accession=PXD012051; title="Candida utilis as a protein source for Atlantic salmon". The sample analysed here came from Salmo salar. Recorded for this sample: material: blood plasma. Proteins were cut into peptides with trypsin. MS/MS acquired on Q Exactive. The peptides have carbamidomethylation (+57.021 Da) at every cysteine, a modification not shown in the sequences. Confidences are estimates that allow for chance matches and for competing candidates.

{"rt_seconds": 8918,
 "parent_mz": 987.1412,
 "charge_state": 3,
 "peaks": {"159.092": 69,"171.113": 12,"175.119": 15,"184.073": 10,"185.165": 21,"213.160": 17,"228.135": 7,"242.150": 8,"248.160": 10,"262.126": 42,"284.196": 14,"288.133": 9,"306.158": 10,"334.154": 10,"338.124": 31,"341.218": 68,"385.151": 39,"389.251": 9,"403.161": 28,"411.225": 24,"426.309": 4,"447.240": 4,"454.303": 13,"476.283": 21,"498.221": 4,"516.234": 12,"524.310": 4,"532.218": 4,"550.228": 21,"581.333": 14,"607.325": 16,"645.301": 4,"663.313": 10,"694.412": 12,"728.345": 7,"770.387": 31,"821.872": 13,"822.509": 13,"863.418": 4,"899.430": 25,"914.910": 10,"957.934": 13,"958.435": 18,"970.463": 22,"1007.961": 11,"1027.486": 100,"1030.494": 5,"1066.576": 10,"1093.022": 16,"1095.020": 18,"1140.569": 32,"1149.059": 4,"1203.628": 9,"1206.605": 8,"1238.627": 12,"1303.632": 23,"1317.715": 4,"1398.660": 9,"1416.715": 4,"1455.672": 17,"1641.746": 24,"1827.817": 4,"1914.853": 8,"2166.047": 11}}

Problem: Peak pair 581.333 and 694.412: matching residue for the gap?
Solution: The match is leucine or isoleucine (L/I): gap 113.079, residue mass 113.084.

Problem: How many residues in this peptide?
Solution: Residues: 26.

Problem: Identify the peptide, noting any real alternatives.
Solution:
1) DTWFLIGLVSWGEGCGDEDKLGIYTK [almost certain]

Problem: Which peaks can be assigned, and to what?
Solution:
y2	248.160
y3	411.225
y4	524.310
y5	581.333
y6	694.412
y7	822.509
y9	1066.576
y11	1238.627
y12	1398.660
y13	1455.672
y13^2+	728.345
y15	1641.746
y16	1827.817
y17	1914.853
y17^2+	957.934
y21^2+	1149.059
b3	403.161
b4	550.228
b5	663.313
b3-H2O	385.151
b4-H2O	532.218
b5-H2O	645.301
internal LIG	284.196
internal WFL	447.240
imm(W)	159.092
y17^2+ M+1	958.435

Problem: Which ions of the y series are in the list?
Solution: y2, y3, y4, y5, y6, y7, y9, y11, y12, y13, y15, y16, y17 and y21.

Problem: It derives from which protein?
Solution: Vitamin K-dependent protein C (proc, A0A1S3LUK3), residues 390 to 415.

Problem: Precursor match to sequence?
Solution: Calc. m/z 987.1443, error -3.1 ppm.